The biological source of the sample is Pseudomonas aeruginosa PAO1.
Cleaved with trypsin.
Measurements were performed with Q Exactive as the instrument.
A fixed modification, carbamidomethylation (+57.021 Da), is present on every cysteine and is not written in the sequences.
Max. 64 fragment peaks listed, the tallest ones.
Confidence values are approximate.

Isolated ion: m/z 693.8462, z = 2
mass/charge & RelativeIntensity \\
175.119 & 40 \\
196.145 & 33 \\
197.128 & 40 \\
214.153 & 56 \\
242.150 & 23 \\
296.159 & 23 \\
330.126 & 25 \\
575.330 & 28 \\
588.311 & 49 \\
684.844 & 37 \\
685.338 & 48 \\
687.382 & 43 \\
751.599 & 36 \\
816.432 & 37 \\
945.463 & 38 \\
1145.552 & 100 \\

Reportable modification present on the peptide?
Nope.

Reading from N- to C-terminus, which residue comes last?
Arginine, written R.

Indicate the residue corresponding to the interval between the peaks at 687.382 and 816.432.
Gap: 129.050 | Match: glutamate (E) | Residue mass: 129.043

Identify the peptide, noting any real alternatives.
1. QLAEEEVAAAAER, very strong

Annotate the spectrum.
175.12 y1 | 214.15 a2 | 242.15 b2 | 296.16 b3-NH3 | 588.31 y6 | 684.84 prec-H2O^2+ | 685.34 prec-NH3^2+ | 687.38 y7 | 816.43 y8 | 945.46 y9 | 1145.55 y11